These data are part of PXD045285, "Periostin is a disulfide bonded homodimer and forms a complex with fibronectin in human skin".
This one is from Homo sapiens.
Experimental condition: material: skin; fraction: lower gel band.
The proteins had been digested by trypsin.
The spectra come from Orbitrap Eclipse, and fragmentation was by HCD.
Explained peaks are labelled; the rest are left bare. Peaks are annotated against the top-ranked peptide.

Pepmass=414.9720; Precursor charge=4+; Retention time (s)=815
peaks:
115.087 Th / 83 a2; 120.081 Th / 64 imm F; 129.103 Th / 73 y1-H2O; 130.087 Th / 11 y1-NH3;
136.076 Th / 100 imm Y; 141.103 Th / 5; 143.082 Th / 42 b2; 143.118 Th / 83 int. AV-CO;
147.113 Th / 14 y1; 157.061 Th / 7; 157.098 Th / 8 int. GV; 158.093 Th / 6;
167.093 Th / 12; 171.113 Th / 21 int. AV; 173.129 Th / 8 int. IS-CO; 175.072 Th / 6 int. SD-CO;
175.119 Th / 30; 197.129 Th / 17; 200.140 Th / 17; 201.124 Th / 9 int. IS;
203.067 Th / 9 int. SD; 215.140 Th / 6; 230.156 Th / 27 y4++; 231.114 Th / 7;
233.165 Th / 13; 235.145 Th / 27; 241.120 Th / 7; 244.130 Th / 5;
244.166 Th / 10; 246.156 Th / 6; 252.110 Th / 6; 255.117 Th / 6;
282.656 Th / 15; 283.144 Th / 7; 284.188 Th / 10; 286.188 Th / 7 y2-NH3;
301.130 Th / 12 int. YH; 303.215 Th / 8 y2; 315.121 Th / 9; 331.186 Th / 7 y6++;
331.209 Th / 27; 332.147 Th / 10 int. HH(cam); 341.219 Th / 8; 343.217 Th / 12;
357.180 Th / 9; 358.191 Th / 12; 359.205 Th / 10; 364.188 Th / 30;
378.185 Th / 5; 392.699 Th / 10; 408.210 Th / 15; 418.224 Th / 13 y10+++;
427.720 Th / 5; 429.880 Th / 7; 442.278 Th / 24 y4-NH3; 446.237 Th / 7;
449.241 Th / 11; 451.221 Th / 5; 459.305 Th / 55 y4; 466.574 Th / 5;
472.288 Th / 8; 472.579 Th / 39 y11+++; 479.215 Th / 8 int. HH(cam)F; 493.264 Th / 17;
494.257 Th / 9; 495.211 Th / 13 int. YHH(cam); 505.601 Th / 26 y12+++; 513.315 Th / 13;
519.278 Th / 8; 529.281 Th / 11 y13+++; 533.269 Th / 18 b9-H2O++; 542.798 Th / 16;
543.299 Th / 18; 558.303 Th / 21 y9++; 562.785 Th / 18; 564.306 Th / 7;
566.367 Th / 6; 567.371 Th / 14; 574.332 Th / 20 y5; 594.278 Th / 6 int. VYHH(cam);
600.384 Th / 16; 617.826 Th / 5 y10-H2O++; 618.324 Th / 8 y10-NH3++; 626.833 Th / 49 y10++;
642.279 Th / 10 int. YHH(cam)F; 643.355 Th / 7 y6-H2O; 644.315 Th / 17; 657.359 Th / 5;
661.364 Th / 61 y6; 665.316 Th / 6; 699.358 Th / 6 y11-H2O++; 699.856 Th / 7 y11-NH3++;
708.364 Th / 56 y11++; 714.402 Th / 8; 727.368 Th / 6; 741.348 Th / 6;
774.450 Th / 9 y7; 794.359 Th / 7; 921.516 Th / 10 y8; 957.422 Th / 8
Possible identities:
- AAVYHH(cam)FISDGVRK 0.85
- AAVYH(cam)HFISDGVRK 0.05
The fragments leave the site open.
Modified residues: carbamidomethylation on H6
Formula: C75H113N23O20
Bonds covered: 12 of 13
From protein: Complement C3 (C3, P01024)
Residues: 914-927
Stretches of unproven order: G11-V12